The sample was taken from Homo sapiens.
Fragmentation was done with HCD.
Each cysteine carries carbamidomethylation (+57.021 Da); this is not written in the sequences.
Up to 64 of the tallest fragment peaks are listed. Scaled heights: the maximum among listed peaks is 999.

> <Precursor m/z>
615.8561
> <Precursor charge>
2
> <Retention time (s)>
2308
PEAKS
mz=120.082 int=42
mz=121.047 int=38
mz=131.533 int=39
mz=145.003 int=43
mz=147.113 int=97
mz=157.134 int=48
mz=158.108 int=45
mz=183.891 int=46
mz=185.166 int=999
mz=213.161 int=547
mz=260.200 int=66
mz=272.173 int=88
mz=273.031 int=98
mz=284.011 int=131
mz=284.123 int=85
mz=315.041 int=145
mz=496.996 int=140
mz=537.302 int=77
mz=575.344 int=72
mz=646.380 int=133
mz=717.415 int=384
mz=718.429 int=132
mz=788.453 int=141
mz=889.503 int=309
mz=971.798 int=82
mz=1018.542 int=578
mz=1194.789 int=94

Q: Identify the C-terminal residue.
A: Lysine, i.e. K.

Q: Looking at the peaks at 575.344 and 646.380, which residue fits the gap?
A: The gap is 71.036, which matches alanine (A), residue mass 71.037.

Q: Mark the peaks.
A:
147.113 y(1)
260.200 y(2)
575.344 y(5)
646.380 y(6)
717.415 y(7)
788.453 y(8)
889.503 y(9)
1018.542 y(10)
213.161 b(2)
185.166 a(2)

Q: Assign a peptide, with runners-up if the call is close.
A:
- VIETAAASEVIK (99%)

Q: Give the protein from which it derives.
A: Ubiquitin-like-conjugating enzyme ATG10 (ATG10, Q9H0Y0), residues 84 to 95.

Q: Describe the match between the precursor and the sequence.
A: Calculated m/z 615.8506 implies an error of +8.9 ppm.

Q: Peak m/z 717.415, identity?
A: At m/z 717.415 the ion is y(7), which denotes the last 7 residues (AASEVIK), charge 1+.